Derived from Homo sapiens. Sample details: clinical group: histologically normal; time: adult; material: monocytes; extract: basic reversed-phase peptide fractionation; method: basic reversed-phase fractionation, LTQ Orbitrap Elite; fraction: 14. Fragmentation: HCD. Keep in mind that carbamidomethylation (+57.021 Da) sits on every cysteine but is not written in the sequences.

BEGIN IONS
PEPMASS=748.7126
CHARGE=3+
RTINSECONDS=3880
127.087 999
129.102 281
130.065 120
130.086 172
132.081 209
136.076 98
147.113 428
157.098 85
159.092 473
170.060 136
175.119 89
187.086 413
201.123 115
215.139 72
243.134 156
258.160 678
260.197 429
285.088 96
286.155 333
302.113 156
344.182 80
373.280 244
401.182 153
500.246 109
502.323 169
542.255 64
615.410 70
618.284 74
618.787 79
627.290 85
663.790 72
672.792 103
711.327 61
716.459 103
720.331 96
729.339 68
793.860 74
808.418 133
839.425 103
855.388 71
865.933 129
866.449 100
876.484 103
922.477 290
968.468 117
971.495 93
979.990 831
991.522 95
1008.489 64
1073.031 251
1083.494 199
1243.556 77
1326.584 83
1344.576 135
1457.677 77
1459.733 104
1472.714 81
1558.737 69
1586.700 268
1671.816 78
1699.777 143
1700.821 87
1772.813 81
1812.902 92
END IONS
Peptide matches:
1. VWDLDRPLEEDCTLELLK (0.99)
Monoisotopic mass: 2243.1144 Da | Error: +0.7 ppm | Share of listed intensity explained: 53% | Cleavages seen: 13 of 17 | Measured neutral mass: 2243.116 Da
Matched peaks: y1-H2O 129.102, y1-NH3 130.086, y1 147.113, imm(W) 159.092, internal TL 215.139, internal LE 243.134, a2 258.160, y2 260.197, b2 286.155, internal WD 302.113, internal TLE 344.182, y3 373.280, b3 401.182, internal DLDR 500.246, y4 502.323, y5 615.410, y6 716.459, y13++ 808.418, y14++ 865.933, y7 876.484, y15++ 922.477, y16++ 979.990, y17++ 1073.031, y12 1459.733